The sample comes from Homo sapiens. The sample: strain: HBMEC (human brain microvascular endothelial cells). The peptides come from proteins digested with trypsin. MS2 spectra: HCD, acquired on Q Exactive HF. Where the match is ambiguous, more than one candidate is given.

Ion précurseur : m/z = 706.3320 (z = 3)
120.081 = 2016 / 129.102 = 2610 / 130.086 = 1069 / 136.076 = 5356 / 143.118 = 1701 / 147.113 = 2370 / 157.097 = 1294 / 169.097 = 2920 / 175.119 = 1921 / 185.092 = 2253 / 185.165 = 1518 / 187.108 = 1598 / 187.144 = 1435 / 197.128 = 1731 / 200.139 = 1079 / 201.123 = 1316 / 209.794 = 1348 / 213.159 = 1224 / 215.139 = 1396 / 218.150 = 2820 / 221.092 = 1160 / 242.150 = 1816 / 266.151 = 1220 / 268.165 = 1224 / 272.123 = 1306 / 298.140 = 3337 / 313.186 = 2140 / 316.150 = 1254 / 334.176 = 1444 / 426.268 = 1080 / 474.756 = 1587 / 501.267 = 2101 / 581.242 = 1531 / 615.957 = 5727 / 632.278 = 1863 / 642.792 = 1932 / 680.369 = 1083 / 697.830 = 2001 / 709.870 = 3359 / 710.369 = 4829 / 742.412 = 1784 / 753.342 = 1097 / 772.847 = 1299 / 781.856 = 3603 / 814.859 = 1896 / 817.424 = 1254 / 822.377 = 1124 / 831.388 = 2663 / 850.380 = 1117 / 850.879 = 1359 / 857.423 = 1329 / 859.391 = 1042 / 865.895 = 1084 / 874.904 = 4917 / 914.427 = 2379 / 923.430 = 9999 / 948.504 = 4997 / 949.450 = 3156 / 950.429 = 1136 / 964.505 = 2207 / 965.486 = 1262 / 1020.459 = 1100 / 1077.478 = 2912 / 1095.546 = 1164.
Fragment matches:
129.102 y1-H2O
130.086 y1-NH3
147.113 y1
200.139 y2-H2O
201.123 y2-NH3
218.150 y2
272.123 b3
298.140 internal PEA
501.267 y5
615.957 y18³⁺
632.278 y12²⁺
742.412 y7
753.342 y14²⁺
772.847 y15-H2O²⁺
781.856 y15²⁺
822.377 y16-H2O²⁺
831.388 y16²⁺
857.423 y8
865.895 y17-H2O²⁺
874.904 y17²⁺
914.427 y18-H2O²⁺
923.430 y18²⁺
Sequence: GDVPSVGLEGPDVDLQGPEAK, carrying a potassium ion in place of a proton (+37.956 Da) at an undetermined site (90%)
Measured neutral mass: 2115.974 Da